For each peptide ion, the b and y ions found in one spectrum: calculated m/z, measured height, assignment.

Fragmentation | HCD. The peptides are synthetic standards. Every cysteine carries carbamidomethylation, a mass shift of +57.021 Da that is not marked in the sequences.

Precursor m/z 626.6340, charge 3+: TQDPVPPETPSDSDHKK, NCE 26
(1337.633;4) = y12
(1240.580;2) = y11
(1014.485;2) = y9
(965.457;2) = b9
(913.437;7) = y8
(864.410;2) = b8
(824.894;42) = y15++
(816.385;6) = y7
(767.381;31) = y14++
(718.854;3) = y13++
(669.320;100) = y12++
(638.314;1) = b6
(620.794;3) = y11++
(614.326;1) = y5
(541.262;7) = b5
(507.746;3) = y9++
(457.222;7) = y8++
(442.193;1) = b4
(412.267;2) = y3
(345.140;23) = b3
(230.114;26) = b2

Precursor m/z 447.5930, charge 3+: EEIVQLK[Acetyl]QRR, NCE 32
(606.365;8) = y9++
(541.843;62) = y8++
(485.301;100) = y7++
(459.279;1) = y3
(435.767;77) = y6++
(371.738;19) = y5++
(315.196;4) = y4++
(259.092;5) = b2
(175.119;6) = y1

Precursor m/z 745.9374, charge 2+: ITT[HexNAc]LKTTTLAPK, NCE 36
(972.609;14) = y9
(861.493;2) = b6
(859.525;29) = y8
(731.430;38) = y7
(630.382;12) = y6
(529.334;6) = y5
(486.808;2) = y9++
(430.266;6) = y8++
(428.287;2) = y4
(315.203;13) = y3
(244.166;100) = y2
(215.139;13) = b2
(147.113;13) = y1

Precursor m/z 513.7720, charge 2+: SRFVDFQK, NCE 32
(880.431;28) = b7
(783.404;4) = y6
(752.373;41) = b6
(605.304;100) = b5
(537.267;4) = y4
(490.277;8) = b4
(422.240;14) = y3
(391.209;2) = b3
(376.690;1) = b6++
(303.156;3) = b5++
(275.171;4) = y2
(244.140;4) = b2
(147.113;20) = y1

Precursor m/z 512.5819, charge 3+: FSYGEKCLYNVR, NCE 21
(985.445;2) = b8
(872.361;2) = b7
(824.408;2) = y6
(694.835;58) = y11++
(664.378;3) = y5
(651.319;100) = y10++
(569.787;29) = y9++
(551.294;11) = y4
(541.277;2) = y8++
(493.226;3) = b8++
(476.755;4) = y7++
(436.684;2) = b7++
(388.230;5) = y3
(235.108;23) = b2

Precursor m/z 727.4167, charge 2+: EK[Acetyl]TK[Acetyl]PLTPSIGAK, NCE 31
(1154.678;14) = y11
(1053.630;10) = y10
(883.525;100) = y9
(786.472;4) = y8
(673.388;13) = y7
(662.895;1) = y12++
(572.340;35) = y6
(571.309;2) = b4
(527.319;5) = y10++
(475.287;1) = y5
(442.266;4) = y9++
(401.203;5) = b3
(388.255;3) = y4
(300.155;12) = b2
(275.171;6) = y3
(147.113;1) = y1

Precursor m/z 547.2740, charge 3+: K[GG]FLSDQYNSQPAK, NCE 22
(1110.521;2) = b8
(996.479;10) = b7
(935.458;1) = y8
(833.415;70) = b6
(807.400;47) = y7
(747.355;3) = b12++
(711.836;1) = b11++
(705.357;25) = b5
(663.310;6) = b10++
(644.336;100) = y6
(625.804;4) = y11++
(599.280;12) = b9++
(569.262;5) = y10++
(555.764;9) = b8++
(530.293;46) = y5
(525.746;2) = y9++
(503.298;21) = b3
(498.743;12) = b7++
(468.233;5) = y8++
(443.261;7) = y4
(417.211;21) = b6++
(404.203;17) = y7++
(390.214;12) = b2
(353.182;8) = b5++
(322.672;7) = y6++
(315.203;48) = y3
(265.650;1) = y5++
(252.152;1) = b3++
(218.150;3) = y2
(147.113;11) = y1